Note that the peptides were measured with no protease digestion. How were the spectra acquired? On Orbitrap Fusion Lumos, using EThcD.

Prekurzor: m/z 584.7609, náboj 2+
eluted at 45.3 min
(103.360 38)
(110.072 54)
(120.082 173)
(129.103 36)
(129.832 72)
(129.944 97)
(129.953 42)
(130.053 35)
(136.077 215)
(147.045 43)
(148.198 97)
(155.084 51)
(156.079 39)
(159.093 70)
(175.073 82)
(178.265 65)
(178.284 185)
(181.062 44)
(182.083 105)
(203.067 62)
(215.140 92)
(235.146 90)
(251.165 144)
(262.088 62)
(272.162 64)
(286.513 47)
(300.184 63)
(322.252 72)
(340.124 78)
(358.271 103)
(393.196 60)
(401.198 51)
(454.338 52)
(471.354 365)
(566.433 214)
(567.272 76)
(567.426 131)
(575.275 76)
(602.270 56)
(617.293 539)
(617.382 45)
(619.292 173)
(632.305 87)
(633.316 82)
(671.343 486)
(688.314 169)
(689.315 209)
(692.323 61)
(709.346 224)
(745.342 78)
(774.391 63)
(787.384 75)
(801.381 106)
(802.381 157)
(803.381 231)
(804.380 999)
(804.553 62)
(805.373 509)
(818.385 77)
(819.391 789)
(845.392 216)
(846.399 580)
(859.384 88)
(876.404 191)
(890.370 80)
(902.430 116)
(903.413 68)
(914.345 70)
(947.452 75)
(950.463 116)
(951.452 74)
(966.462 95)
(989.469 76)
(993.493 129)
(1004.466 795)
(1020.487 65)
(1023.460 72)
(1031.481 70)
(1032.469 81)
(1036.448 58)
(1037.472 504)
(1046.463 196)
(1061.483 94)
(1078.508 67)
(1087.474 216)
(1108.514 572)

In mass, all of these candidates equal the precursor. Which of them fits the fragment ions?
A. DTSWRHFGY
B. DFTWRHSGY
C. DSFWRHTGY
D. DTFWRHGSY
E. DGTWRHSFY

Answer: C

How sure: very strong, 99%
Fragment ions:
  182.083 y1+
  633.316 y5+
  819.391 y6+
  966.462 y7+
  617.293 z5+
  803.381 z6+
  1037.472 z8+
  203.067 b2+
  692.323 b5+
  709.346 c5+
  846.399 c6+
  947.452 c7+
  1004.466 c8+
  801.381 y6-H2O+
  401.198 y6-H2O++
  1036.448 y8-NH3+
  804.380 z6+H+
  951.452 z7+H+
  845.392 c6-H+
  175.073 a2+
  110.072 imm(H)
  120.082 imm(F)
  136.077 imm(Y)
  159.093 imm(W)